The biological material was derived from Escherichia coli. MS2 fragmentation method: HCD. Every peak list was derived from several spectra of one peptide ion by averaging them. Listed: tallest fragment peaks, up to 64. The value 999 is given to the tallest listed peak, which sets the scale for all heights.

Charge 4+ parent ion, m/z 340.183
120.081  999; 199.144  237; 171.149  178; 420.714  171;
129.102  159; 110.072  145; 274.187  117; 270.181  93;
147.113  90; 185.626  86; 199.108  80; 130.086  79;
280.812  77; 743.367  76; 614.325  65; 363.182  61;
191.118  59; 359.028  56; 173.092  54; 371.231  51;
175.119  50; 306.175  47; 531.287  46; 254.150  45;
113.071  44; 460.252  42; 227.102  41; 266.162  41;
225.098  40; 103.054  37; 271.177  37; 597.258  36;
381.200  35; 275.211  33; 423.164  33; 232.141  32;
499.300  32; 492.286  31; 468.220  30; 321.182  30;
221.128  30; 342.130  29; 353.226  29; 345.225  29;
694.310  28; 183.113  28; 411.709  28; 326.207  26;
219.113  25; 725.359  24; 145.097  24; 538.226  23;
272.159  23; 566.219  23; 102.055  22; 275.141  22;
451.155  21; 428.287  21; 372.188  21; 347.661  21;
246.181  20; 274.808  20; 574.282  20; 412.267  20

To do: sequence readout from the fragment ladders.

In neutral form, the 4+ precursor at m/z 340.183 has a mass of 1356.703 Da.

y ions, from the C-terminus, starting at water plus a proton (19.018):
y1 147.113: +128.095 = K
y2 275.211: +128.098 = K
y3 412.267: +137.056 = H
y4 499.300: +87.033 = S
y5 614.325: +115.025 = D
y6 743.367: +129.042 = E
From the last y ion to the whole peptide (MH+): 614.34 = a stretch of undetermined residues

b series, read from the N-terminus, starting from a proton (1.007):
b2 199.144: +198.137 = a mass that would fit V + V
b3 270.181: +71.037 = A
b4 371.231: +101.050 = T

Between the cleavages of b 371.231 and y 743.367, by the precursor mass: 244.12 = a gap that may be F + P, or L/I + M (this step gives no order)

From these steps alone: {198.137}AT{244.12}EDSHKK.

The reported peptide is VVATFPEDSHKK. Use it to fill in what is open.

VV weighs 198.137, for the gap of 198.137.
FP weighs 244.121, for the gap of 244.12.
The whole peptide comes to 1356.704 Da, against 1356.703 measured.

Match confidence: confident, 99%
Fragment ions: 147.113 = y_1; 275.211 = y_2; 412.267 = y_3; 499.300 = y_4; 614.325 = y_5; 743.367 = y_6; 372.188 = y_6++; 420.714 = y_7++; 280.812 = y_7+++; 199.144 = b_2; 270.181 = b_3; 371.231 = b_4; 129.102 = y_1-H2O; 130.086 = y_1-NH3; 725.359 = y_6-H2O; 363.182 = y_6-H2O++; 411.709 = y_7-H2O++; 171.149 = a_2; 145.097 = int AT-CO; 173.092 = int AT; 199.108 = int PE-CO; 225.098 = int SH; 227.102 = int PE; 254.150 = int VAT-H2O; 266.162 = int HK; 272.159 = int VAT; 342.130 = int PED; 468.220 = int DSHK; 566.219 = int PEDSH; 694.310 = int PEDSHK; 102.055 = imm. E; 110.072 = imm. H; 120.081 = imm. F